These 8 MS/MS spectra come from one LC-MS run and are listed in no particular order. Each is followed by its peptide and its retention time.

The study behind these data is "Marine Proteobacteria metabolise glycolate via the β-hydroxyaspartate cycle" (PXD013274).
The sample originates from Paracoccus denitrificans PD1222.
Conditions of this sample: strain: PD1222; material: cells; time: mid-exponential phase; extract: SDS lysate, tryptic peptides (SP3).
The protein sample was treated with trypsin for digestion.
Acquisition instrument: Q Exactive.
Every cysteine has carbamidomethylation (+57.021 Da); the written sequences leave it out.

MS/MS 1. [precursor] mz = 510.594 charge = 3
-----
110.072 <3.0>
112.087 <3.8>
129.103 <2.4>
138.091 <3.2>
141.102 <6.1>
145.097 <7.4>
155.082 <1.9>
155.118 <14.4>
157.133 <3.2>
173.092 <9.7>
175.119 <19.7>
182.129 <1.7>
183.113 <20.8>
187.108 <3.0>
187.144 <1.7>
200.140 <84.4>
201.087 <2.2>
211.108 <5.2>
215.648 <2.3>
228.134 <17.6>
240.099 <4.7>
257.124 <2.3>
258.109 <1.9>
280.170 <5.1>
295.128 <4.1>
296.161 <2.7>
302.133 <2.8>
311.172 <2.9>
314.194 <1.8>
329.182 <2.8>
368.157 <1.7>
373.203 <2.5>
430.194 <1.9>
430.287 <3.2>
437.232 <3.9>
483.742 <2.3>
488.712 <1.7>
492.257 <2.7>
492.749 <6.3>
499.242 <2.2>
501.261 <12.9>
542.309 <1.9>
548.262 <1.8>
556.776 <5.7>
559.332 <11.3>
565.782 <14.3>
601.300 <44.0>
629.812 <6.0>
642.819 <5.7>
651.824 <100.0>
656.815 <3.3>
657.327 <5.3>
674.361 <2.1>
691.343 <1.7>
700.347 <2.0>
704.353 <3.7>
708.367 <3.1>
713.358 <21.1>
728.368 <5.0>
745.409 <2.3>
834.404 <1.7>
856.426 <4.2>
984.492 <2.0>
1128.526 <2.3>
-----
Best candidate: NLTAEQQADEVRR
Est. probability: 99%
Annotation: 112.087 is imm R-NH3, 145.097 is int(TA-CO), 155.082 is int(TA-H2O), 173.092 is int(TA), 175.119 is y1, 200.140 is a2, 201.087 is int(AE), 211.108 is b2-NH3, 215.648 is y3(2+), 228.134 is b2, 240.099 is int(EQ-H2O), 257.124 is int(QQ), 258.109 is int(EQ), 280.170 is y4(2+), 302.133 is int(TAE), 311.172 is b3-H2O, 314.194 is y2-NH3, 329.182 is b3, 373.203 is y6(2+), 430.194 is int(TAEQ), 430.287 is y3, 437.232 is y7(2+), 492.257 is y8-H2O(2+), 492.749 is y8-NH3(2+), 501.261 is y8(2+), 542.309 is y4-NH3, 556.776 is y9-H2O(2+), 559.332 is y4, 565.782 is y9(2+), 601.300 is y10(2+), 642.819 is y11-H2O(2+), 651.824 is y11(2+), 657.327 is b6, 674.361 is y5, 708.367 is y12(2+), 728.368 is y6-NH3, 984.492 is y8-NH3
RT (min): 18.5

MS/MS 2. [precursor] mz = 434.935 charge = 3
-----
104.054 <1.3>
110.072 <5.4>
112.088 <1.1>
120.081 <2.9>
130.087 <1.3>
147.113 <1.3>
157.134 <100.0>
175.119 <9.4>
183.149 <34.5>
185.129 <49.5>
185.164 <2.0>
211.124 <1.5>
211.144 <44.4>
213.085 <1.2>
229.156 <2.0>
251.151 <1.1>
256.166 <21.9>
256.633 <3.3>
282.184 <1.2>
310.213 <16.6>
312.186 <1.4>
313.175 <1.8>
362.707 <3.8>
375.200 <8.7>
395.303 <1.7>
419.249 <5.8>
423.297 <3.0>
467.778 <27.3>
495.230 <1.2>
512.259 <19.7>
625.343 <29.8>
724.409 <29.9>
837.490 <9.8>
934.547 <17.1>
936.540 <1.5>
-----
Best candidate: ALAIPLVIHAER
Est. probability: 99%
Annotation: 110.072 is imm H, 112.088 is imm R-NH3, 157.134 is a2, 175.119 is y1, 183.149 is int(IP-CO), 185.129 is b2, 211.144 is int(IP), 251.151 is int(IH), 256.166 is b3, 256.633 is y4(2+), 282.184 is int(AIP), 310.213 is int(PLV), 313.175 is y5(2+), 362.707 is y6(2+), 375.200 is y3, 419.249 is y7(2+), 423.297 is int(IPLV), 467.778 is y8(2+), 495.230 is y4-NH3, 512.259 is y4, 625.343 is y5, 724.409 is y6, 837.490 is y7, 934.547 is y8
RT (min): 78.1

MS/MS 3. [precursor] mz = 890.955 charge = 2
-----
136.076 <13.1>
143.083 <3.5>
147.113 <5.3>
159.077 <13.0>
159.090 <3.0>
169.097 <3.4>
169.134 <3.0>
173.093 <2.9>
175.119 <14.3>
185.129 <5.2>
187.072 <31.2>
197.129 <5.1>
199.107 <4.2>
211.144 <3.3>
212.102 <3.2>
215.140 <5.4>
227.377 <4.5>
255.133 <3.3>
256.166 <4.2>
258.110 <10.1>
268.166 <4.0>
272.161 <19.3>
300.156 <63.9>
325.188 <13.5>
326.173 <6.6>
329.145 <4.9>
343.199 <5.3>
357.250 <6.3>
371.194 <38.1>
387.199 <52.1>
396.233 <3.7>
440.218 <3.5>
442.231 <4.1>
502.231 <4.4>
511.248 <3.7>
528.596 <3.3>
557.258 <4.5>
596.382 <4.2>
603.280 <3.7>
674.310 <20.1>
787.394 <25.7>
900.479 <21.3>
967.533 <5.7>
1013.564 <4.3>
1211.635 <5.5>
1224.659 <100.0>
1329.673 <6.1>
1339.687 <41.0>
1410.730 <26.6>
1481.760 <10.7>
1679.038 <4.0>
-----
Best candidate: DALAADPNLILATDPDR
Est. probability: 99%
Annotation: 143.083 is int(AA), 159.077 is a2, 173.093 is int(AT), 175.119 is y1, 185.129 is int(AL), 187.072 is b2, 212.102 is int(PN), 256.166 is int(ALA), 258.110 is int(AAD), 272.161 is a3, 300.156 is b3, 325.188 is int(PNL), 343.199 is a4, 371.194 is b4, 387.199 is y3, 440.218 is int(DPNL), 442.231 is b5, 502.231 is y4, 557.258 is b6, 603.280 is y5, 674.310 is y6, 787.394 is y7, 900.479 is y8, 1013.564 is y9, 1224.659 is y11, 1339.687 is y12, 1410.730 is y13, 1481.760 is y14
RT (min): 85.3

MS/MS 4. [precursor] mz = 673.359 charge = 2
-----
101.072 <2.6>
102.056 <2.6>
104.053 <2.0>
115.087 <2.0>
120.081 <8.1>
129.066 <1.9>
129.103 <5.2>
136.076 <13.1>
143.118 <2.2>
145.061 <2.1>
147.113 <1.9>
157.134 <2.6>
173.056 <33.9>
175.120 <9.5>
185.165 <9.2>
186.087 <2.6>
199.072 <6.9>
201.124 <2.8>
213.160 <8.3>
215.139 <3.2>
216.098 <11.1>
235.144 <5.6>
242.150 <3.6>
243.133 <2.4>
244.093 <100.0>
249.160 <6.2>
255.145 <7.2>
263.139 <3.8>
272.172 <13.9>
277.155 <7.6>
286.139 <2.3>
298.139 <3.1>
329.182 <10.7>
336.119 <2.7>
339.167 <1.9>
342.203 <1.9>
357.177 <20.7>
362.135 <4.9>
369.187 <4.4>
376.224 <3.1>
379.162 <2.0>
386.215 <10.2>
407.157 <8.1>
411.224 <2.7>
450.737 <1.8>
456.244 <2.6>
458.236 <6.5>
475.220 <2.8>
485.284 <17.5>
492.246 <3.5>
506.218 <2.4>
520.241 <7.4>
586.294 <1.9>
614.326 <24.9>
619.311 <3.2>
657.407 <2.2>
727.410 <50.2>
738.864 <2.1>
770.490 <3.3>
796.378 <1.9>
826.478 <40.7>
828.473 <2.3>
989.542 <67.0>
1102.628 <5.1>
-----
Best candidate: DGAIYVLEVNPR
Est. probability: 99%
Annotation: 101.072 is int(GA-CO), 102.056 is imm E, 129.066 is int(GA), 136.076 is imm Y, 145.061 is a2, 173.056 is b2, 175.120 is y1, 185.165 is int(VL-CO), 213.160 is int(VL), 215.139 is int(LE-CO), 216.098 is a3, 235.144 is int(YV-CO), 242.150 is int(GAI), 243.133 is int(LE), 244.093 is b3, 249.160 is int(IY-CO), 255.145 is y2-NH3, 263.139 is int(YV), 272.172 is y2, 277.155 is int(IY), 329.182 is a4, 339.167 is b4-H2O, 342.203 is int(VLE), 357.177 is b4, 369.187 is y3-NH3, 376.224 is int(IYV), 386.215 is y3, 456.244 is int(LEVN), 485.284 is y4, 492.246 is a5, 520.241 is b5, 614.326 is y5, 619.311 is b6, 727.410 is y6, 826.478 is y7, 989.542 is y8, 1102.628 is y9
RT (min): 74.1

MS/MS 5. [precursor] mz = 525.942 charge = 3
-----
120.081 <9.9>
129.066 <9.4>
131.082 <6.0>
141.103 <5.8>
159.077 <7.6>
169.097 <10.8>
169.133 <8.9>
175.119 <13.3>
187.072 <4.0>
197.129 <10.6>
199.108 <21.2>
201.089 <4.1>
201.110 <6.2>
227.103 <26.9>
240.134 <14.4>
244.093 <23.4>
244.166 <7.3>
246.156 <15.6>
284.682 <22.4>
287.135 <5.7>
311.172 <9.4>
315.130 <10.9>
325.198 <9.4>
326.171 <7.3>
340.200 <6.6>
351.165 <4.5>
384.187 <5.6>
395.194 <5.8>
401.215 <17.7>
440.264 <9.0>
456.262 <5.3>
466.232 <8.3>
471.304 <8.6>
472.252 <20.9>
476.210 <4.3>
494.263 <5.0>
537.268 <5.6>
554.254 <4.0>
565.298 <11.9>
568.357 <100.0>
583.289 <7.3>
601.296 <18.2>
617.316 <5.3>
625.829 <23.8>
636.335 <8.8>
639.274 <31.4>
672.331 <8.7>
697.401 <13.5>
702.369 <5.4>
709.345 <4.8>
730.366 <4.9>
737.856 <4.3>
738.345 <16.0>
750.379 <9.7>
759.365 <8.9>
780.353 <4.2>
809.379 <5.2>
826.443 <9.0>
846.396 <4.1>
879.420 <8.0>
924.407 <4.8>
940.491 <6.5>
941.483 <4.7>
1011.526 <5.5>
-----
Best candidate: VPEPAAANEEPARPK
Est. probability: 98%
Annotation: 169.133 is a2, 197.129 is b2, 240.134 is int(PAA), 244.166 is y2, 284.682 is y5(2+), 311.172 is int(PAAA), 325.198 is int(PAR), 326.171 is b3, 340.200 is y6-H2O(2+), 395.194 is int(PEPA), 466.232 is int(PEPAA), 471.304 is y4, 494.263 is b5, 537.268 is int(PEPAAA), 554.254 is int(PAAANE), 565.298 is b6, 568.357 is y5, 617.316 is y12-NH3(2+), 625.829 is y12(2+), 636.335 is b7, 697.401 is y6, 730.366 is y14-NH3(2+), 750.379 is b8, 826.443 is y7, 879.420 is b9, 940.491 is y8, 1011.526 is y9
Likely interfering peptide: GADAVYDDAR (2+), giving 129.066 is b2, 175.119 is y1, 244.093 is b3, 246.156 is y2, 315.130 is b4, 476.210 is y4, 639.274 is y5, 738.345 is y6, 809.379 is y7, 924.407 is y8
RT (min): 19.3

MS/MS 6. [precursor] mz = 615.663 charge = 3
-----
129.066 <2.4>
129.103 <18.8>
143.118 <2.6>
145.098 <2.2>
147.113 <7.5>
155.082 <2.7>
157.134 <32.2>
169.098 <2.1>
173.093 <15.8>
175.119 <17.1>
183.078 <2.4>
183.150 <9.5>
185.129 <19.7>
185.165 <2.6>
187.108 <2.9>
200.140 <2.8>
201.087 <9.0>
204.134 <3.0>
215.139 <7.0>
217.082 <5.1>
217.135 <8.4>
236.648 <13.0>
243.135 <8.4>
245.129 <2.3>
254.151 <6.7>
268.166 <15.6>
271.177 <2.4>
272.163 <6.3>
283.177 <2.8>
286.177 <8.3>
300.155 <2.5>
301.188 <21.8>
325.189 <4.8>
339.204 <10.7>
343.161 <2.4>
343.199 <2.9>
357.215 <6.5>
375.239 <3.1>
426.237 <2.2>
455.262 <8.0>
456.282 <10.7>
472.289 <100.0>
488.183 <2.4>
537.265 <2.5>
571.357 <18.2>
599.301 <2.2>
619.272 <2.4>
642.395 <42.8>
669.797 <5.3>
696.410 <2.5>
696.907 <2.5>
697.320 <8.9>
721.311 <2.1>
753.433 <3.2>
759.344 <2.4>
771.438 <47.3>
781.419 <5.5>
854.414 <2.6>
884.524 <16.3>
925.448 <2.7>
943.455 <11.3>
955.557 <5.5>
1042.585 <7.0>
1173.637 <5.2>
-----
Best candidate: ALTAVSEMSAIEAVPSIR
Est. probability: 99%
Annotation: 145.098 is int(TA-CO), 155.082 is int(TA-H2O), 157.134 is a2, 169.098 is int(VS-H2O), 173.093 is int(TA), 175.119 is y1, 183.078 is int(EA-H2O), 185.129 is b2, 187.108 is int(VS), 201.087 is int(EA), 215.139 is int(LT), 217.082 is int(SE), 236.648 is y4(2+), 243.135 is int(IE), 254.151 is int(TAV-H2O), 268.166 is b3-H2O, 271.177 is y2-NH3, 272.163 is int(TAV), 286.177 is b3, 300.155 is int(EAV), 339.204 is b4-H2O, 357.215 is b4, 375.239 is y3, 455.262 is y4-NH3, 456.282 is b5, 472.289 is y4, 571.357 is y5, 642.395 is y6, 753.433 is y7-H2O, 771.438 is y7, 884.524 is y8, 943.455 is b10-H2O, 955.557 is y9, 1042.585 is y10, 1173.637 is y11
RT (min): 95.7

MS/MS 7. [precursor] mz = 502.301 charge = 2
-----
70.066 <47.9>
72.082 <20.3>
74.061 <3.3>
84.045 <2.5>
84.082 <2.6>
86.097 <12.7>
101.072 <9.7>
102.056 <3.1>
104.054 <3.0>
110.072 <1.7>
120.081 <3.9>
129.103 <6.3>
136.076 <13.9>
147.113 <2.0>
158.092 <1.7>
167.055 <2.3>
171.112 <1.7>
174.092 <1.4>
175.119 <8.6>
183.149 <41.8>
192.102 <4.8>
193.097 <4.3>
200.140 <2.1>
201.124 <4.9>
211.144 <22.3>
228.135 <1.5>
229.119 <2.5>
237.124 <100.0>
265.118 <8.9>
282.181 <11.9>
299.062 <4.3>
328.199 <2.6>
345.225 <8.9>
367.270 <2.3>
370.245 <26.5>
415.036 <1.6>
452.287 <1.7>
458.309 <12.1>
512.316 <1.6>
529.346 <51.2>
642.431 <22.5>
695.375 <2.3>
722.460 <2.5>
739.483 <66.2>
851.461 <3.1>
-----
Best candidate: TYPLAIGLR
Est. probability: 99%
Annotation: 70.066 is imm P, 74.061 is a1, 86.097 is imm L/I, 136.076 is imm Y, 158.092 is y1-NH3, 171.112 is int(IG), 175.119 is y1, 183.149 is int(PL-CO), 211.144 is int(PL), 237.124 is a2, 265.118 is b2, 282.181 is int(PLA), 328.199 is y3-NH3, 345.225 is y3, 370.245 is y7(2+), 452.287 is int(PLAIG), 458.309 is y4, 512.316 is y5-NH3, 529.346 is y5, 642.431 is y6, 722.460 is y7-NH3, 739.483 is y7
RT (min): 71.3

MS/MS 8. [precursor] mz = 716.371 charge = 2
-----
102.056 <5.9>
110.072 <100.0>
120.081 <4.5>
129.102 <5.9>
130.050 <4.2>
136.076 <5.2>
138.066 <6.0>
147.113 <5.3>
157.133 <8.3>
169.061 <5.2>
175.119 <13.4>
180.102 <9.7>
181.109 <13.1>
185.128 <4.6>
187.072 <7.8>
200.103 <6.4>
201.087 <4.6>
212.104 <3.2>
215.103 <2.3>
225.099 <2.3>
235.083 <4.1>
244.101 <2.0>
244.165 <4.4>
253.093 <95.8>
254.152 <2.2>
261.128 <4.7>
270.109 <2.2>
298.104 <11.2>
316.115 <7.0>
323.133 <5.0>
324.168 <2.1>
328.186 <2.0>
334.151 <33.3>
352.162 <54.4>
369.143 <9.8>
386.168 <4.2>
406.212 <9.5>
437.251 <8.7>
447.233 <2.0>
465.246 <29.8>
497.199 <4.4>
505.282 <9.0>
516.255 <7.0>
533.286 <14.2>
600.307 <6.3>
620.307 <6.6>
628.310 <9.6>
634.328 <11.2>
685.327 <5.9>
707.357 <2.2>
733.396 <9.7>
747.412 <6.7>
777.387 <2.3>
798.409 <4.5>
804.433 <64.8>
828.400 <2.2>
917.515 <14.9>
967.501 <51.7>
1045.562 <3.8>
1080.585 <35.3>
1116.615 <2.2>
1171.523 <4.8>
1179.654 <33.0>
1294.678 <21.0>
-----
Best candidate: HDVLYGITPNFR
Est. probability: 99%
Annotation: 110.072 is imm H, 120.081 is imm F, 136.076 is imm Y, 175.119 is y1, 212.104 is int(PN), 215.103 is int(DV), 225.099 is a2, 235.083 is b2-H2O, 253.093 is b2, 324.168 is a3, 328.186 is int(DVL), 334.151 is b3-H2O, 352.162 is b3, 437.251 is a4, 447.233 is b4-H2O, 465.246 is b4, 516.255 is y4-NH3, 533.286 is y4, 620.307 is b11-H2O(2+), 628.310 is b5, 634.328 is y5, 685.327 is b6, 747.412 is y6, 798.409 is b7, 804.433 is y7, 967.501 is y8, 1080.585 is y9, 1179.654 is y10, 1294.678 is y11
Likely interfering peptide: EGEAQLALDVCVK (2+), giving 147.113 is y1, 187.072 is b2, 316.115 is b3, 406.212 is y3, 505.282 is y4, 733.396 is y6, 917.515 is y8, 1116.615 is y10
RT (min): 68.7